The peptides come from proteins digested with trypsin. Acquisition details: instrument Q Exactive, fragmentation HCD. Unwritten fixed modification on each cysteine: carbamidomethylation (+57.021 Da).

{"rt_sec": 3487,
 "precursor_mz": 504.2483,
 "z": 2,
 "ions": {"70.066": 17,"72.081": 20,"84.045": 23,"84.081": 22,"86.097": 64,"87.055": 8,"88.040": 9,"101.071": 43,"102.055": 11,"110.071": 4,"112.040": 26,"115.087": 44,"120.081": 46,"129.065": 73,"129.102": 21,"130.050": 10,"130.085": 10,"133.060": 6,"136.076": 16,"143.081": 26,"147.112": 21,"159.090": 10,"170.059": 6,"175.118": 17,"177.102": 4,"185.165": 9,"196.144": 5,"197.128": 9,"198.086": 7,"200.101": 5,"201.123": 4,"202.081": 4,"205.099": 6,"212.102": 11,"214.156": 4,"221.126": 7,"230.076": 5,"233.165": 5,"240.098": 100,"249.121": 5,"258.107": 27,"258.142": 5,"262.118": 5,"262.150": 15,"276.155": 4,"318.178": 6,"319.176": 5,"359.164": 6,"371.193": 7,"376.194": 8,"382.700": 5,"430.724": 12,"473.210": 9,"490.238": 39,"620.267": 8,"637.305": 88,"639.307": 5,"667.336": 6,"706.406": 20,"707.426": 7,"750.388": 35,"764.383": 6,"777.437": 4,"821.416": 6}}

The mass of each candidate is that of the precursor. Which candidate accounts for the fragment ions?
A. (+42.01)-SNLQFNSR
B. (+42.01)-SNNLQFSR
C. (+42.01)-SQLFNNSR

C, (+42.01)-SQLFNNSR. Compare the matched b and y ions: 5 for A, 4 for B and 9 for C.

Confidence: 0.99
What each peak is: immonium Q-NH3 = 84.045, immonium L/I = 86.097, immonium N = 87.055, immonium Q = 101.071, a1 = 102.055, immonium F = 120.081, b1 = 130.050, y1 = 175.118, int. NS = 202.081, b2-H2O = 240.098, b2 = 258.107, int. FN = 262.118, y2 = 262.150, y3-NH3 = 359.164, b3 = 371.193, y3 = 376.194, y7-H2O²⁺ = 430.724, y4-NH3 = 473.210, y4 = 490.238, y5-NH3 = 620.267, y5 = 637.305, y6 = 750.388